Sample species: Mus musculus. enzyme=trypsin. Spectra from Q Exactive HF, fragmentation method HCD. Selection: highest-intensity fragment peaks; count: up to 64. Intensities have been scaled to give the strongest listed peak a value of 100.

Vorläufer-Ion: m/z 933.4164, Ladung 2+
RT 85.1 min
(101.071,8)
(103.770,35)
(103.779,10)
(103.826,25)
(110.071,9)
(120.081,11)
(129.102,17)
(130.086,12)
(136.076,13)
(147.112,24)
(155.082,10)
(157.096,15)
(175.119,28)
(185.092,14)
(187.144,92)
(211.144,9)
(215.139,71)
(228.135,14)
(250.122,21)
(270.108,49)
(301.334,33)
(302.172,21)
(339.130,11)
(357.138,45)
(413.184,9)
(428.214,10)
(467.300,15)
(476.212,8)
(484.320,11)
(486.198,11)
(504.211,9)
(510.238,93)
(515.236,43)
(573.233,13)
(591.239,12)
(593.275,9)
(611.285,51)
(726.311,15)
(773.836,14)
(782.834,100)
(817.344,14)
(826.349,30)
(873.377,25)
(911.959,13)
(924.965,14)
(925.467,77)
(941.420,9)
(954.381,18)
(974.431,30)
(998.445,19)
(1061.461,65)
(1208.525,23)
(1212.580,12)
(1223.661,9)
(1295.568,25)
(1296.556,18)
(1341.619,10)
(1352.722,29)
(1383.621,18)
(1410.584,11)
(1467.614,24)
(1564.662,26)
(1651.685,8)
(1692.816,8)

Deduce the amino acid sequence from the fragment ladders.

A precursor at m/z 933.4164 with charge 2+ means a neutral mass of 1864.818 Da.

The y series is read from the C-terminus and starts from water plus a proton (19.018):
y1 147.112: +128.094 = K
y2 250.122: +103.010 = C
y3 413.184: +163.062 = Y
y4 510.238: +97.054 = P
y5 611.285: +101.047 = T
y6 726.311: +115.026 = D
y7 873.377: +147.066 = F
y8 974.431: +101.054 = T
y9 1061.461: +87.030 = S
y10 1208.525: +147.064 = F
y11 1295.568: +87.043 = S
y12 1410.584: +115.016 = D
y13 1467.614: +57.030 = G
y14 1564.662: +97.048 = P
y15 1651.685: +87.023 = S
Final y -> MH+: 214.14 = a gap that may be L/I + T (this step gives no order)

The b-ion series, read from the N-terminus, with a start of 1.007 (one proton):
b2 215.139: +214.132 = a gap that may be L/I + T (this step gives no order)
b3 302.172: +87.033 = S

Reading, N- to C-terminus: (214.132 Da)SPGDSFSTFDTPYCK (unresolved stretches are given as masses).

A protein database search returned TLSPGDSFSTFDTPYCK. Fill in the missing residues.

Gap 214.132 -> TL (214.132)
Its calculated mass is 1864.819 Da, and the precursor gives 1864.818.

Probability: 0.99
Fragment ions: y14++ 782.834 | y4 510.238 | a2 187.144 | b2 215.139 | y9 1061.461 | y5 611.285 | int PGD 270.108 | int SPGD 357.138 | y15++ 826.349 | y8 974.431 | y14 1564.662 | y7 873.377 | y11 1295.568 | y1 147.112 | y13 1467.614 | y10 1208.525 | y2 250.122 | b3 302.172 | y1-H2O 129.102 | int SP-CO 157.096 | y6 726.311 | y15-H2O++ 817.344 | y14-H2O++ 773.836 | int SP 185.092 | Y immonium 136.076 | int PGDSFS 591.239 | y1-NH3 130.086 | F immonium 120.081 | y12 1410.584 | int PG 155.082 | y3 413.184 | int PGDSF 504.211 | y5-H2O 593.275 | y15 1651.685